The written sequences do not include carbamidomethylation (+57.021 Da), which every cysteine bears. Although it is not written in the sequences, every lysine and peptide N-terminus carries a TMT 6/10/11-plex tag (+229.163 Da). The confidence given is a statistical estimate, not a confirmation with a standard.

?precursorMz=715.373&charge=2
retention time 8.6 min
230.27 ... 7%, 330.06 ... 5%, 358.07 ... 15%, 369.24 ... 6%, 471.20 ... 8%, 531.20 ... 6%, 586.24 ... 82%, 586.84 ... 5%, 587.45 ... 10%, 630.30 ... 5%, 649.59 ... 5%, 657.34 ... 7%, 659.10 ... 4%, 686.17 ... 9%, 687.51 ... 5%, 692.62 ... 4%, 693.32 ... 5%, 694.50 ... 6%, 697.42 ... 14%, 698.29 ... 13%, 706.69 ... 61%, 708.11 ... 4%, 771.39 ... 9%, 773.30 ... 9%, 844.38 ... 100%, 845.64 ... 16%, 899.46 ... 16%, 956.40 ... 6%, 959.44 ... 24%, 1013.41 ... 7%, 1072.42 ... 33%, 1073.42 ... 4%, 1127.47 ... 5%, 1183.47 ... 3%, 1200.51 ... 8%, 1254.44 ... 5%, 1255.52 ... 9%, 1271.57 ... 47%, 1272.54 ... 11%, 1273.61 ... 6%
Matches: {"QIDANQGGNQR": "99%"}
Modified residues: only the fixed ones
Molecular formula: C54[13C]4H97N20[15N]O21
Explained intensity: 67%
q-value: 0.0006
Protein match: Protein YdgH (ydgH, P76177)
Position in protein: 157-167
Residues the ladder does not order: none
Ions assigned: y5 = 531.20, y6 = 659.10, y7 = 773.30, y8 = 844.38, y9 = 959.44, y10 = 1072.42, b1 = 358.07, b2 = 471.20, b3 = 586.24, b4 = 657.34, b5 = 771.39, b6 = 899.46, b7 = 956.40, b8 = 1013.41, b9 = 1127.47, b10 = 1255.52, p-H2O^2+ = 706.69, y10 M+1 = 1073.42

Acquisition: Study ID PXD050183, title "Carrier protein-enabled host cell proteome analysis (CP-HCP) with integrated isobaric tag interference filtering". The sample derives from Escherichia coli. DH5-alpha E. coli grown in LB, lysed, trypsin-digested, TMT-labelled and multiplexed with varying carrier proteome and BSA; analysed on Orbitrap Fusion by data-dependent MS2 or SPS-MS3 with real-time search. The proteins underwent trypsin digestion. Instrument: Orbitrap Fusion, CID. Fragments were measured at unit resolution, so match them within 0.5 m/z.